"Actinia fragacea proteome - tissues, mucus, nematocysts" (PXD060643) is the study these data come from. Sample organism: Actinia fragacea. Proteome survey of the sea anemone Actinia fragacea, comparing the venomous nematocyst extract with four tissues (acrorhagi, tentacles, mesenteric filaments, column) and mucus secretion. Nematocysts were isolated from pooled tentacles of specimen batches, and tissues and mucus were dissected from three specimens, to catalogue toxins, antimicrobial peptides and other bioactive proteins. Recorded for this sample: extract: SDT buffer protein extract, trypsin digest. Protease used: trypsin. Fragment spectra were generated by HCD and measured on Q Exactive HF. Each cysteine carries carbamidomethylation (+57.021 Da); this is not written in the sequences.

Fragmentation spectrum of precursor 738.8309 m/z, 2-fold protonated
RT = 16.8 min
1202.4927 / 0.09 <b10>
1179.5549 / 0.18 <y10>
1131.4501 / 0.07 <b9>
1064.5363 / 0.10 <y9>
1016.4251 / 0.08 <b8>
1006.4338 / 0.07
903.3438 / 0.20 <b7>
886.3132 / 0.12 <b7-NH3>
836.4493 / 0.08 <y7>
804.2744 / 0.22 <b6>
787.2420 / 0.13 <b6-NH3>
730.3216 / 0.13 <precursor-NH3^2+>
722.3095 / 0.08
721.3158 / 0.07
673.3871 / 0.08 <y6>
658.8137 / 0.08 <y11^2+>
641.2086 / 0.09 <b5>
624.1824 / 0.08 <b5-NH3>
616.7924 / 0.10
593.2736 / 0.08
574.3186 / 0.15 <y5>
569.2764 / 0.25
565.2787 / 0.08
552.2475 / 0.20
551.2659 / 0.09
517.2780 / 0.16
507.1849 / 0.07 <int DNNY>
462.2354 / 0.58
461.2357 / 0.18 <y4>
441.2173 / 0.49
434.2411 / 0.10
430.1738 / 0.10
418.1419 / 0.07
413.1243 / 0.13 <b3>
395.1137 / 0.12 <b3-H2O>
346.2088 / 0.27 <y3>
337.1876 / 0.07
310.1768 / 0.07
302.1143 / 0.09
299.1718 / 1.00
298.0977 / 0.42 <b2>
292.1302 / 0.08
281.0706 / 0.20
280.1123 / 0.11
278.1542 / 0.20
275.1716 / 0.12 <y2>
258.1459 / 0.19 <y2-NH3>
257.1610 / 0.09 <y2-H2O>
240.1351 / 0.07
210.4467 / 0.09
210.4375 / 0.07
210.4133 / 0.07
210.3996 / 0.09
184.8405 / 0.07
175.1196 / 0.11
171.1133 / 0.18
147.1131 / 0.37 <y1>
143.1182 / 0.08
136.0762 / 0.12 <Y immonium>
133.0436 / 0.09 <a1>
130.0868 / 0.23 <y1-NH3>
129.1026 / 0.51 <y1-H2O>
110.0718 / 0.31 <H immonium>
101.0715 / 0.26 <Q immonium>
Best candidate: CHDNNYVIDAQK - confident
Elemental formula: C61H93N19O22S; Monoisotopic mass: 1475.6463 Da; Explained intensity: 51%; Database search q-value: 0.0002; Observed mass: 1475.647 Da